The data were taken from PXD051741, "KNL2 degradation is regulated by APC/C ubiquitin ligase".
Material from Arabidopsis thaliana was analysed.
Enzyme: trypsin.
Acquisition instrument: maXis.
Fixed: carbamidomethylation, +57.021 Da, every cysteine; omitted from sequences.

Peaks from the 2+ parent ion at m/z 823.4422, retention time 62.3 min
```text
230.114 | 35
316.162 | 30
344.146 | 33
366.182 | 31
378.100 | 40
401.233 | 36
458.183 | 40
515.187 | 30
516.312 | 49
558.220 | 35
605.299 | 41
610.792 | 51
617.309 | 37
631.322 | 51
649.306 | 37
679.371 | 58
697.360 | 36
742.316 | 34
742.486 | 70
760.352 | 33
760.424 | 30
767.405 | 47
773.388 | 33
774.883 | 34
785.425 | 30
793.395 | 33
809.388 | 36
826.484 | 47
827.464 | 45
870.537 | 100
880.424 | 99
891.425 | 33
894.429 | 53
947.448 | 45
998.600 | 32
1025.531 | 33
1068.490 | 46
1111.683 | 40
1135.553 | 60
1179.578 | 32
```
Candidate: SGSSESLQQLIDIIR
Match confidence: high, 90%
Elemental formula: C69H120N20O26; Calculated mass: 1644.8683 Da; Precursor error: +1.0 ppm; Explained intensity: 17%; Order not shown by the fragments: S1-S6, D12-R15
Annotated peaks: 516.312 is y4, 742.486 is y6, 870.537 is y7, 998.600 is y8, 1111.683 is y9